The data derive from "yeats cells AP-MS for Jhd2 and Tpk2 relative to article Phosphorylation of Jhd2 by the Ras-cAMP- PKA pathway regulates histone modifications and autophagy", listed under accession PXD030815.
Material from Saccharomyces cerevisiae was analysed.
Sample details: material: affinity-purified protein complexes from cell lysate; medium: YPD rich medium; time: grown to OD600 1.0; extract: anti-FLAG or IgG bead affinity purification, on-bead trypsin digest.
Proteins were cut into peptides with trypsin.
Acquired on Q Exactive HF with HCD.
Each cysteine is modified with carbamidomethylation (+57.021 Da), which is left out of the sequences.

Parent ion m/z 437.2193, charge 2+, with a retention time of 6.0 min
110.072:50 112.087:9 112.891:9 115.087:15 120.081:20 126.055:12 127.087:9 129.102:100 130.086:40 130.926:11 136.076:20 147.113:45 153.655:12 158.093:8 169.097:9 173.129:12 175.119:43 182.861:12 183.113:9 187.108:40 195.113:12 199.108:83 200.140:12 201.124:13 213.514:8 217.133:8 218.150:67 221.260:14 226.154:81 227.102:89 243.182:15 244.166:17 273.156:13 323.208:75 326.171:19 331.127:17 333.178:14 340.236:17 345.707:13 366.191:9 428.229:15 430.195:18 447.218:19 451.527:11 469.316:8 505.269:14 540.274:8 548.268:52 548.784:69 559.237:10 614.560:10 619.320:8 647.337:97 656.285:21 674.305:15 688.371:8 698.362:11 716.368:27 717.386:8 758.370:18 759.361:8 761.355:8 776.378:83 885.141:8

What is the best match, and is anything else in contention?
PEVTNDAK
Confidence in the match: 0.99
Alternatives: n/a

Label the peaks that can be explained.
y1-H2O at 129.10, y1-NH3 at 130.09, y1 at 147.11, a2 at 199.11, y2-H2O at 200.14, y2-NH3 at 201.12, y2 at 218.15, b2 at 227.10, b3 at 326.17, int TND at 331.13, y3 at 333.18, y4-NH3 at 430.20, y4 at 447.22, y5 at 548.27, y6 at 647.34, b6 at 656.29, y7-H2O at 758.37, y7 at 776.38

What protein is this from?
Heat shock protein SSA4 (SSA4, P22202), residues 79 to 86.

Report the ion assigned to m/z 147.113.
Ion y1 is the peak at m/z 147.113: the last residue (K), charge 1+.

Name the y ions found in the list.
y1, y2, y3, y4, y5, y6 and y7.